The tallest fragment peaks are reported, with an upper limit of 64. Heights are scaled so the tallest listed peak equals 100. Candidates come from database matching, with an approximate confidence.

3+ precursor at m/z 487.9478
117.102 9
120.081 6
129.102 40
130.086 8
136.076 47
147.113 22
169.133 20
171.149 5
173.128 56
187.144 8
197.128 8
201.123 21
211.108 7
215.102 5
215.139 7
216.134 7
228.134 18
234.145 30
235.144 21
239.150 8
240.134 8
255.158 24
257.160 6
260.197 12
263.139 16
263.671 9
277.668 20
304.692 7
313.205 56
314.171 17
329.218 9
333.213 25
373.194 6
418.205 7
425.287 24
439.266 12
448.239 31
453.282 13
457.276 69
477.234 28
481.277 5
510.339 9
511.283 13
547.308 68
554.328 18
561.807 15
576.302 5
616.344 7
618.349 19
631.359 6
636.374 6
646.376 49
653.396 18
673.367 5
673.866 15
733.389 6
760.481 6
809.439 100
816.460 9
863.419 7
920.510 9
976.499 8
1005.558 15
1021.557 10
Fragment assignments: y1 +K at 147.11 | y2 +S at 234.15 | y3 +V at 333.21 | y4 +D at 448.24 | y5 +V at 547.31 | y6 +V at 646.38 | y7 +Y at 809.44 | y9 +PV at 1005.56 | y11^2 +KQ at 631.36 | b2 +TV at 201.12 | b3 +K at 329.22 | b4 +Q at 457.28 | b5 +P at 554.33 | b5^2 at 277.67 | b6 +V at 653.40 | b7 +Y at 816.46 | y1-H2O at 129.10 | y1-NH3 at 130.09 | y2-H2O at 216.13 | b4-H2O at 439.27 | b6-NH3 at 636.37 | a2 at 173.13 | int. PV-CO at 169.13 | int. PV at 197.13 | int. VD at 215.10 | int. VY-CO at 235.14 | int. KQ at 257.16 | int. VY at 263.14 | int. VVD at 314.17 | int. VKQP at 453.28 | int. YVVD at 477.23 | immonium Y at 136.08
Peptide candidates: {"TVKQPVYVVDVSK": "confident, 99%"}
Modifications: none
Formula: C67H112N16O20
Calculated mass: 1460.8239 Da
Precursor error: -1.6 ppm
Matched intensity: 69%
Backbone bonds with an ion: 11 of 12
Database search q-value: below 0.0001
Protein's organism: Homo sapiens
Precursor neutral mass: 1460.822 Da
Order taken from the database: T1-V2

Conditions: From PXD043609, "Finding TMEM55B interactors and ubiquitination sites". Sample: Homo sapiens. Sample conditions: strain: U2OS; material: cells; genotype: overexpression of TMEM55B-GFP; extract: GFP immunoprecipitation, gel bands. The peptides result from digestion with trypsin. Measured on Orbitrap Fusion Lumos (HCD).